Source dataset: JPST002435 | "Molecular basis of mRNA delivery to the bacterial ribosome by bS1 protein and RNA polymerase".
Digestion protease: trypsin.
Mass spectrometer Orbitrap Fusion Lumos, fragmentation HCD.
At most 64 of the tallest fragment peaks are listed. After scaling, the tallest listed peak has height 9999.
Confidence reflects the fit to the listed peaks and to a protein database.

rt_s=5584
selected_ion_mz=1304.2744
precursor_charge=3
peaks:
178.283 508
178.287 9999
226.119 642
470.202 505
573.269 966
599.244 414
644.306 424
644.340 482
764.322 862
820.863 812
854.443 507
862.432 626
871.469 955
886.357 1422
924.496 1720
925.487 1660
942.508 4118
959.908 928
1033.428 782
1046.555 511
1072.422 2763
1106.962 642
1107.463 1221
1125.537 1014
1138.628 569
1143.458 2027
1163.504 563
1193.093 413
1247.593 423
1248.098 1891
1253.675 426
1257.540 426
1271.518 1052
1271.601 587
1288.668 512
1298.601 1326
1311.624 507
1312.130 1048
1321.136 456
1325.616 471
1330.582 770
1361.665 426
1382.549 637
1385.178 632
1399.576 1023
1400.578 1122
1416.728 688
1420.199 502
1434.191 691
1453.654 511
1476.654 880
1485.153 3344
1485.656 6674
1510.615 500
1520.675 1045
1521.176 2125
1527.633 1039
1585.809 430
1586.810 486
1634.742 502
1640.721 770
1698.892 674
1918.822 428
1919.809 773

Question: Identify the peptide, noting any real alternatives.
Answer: GTFPQLNLAPVNFDALFM(+15.99)N(+0.98)YLQQQAGEGTEEHQDA (fairly confident, 95%)

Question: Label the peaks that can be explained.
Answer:
470.20 y4
599.24 y5
886.36 y8
1072.42 y10
1143.46 y11
1271.52 y12
1399.58 y13
1527.63 y14
764.32 y14^2+
1640.72 y15
820.86 y15^2+
1918.82 y17
959.91 y17^2+
1033.43 y18^2+
1106.96 y19^2+
1163.50 y20^2+
1485.15 y26^2+
1520.68 y27^2+
644.34 b6
871.47 b8
942.51 b9
1138.63 b11
1585.81 b15
1698.89 b16
1382.55 y13-17
1510.62 y14-17
854.44 b8-17
924.50 b9-18
925.49 b9-17
1298.60 p-17^3+
226.12 internal PQ
573.27 internal PVNFD
644.31 internal PVNFDA
1107.46 y19^2+ 13C
1400.58 y13 13C
1485.66 y26^2+ 13C
1521.18 y27^2+ 13C
1586.81 b15 13C
1919.81 y17 13C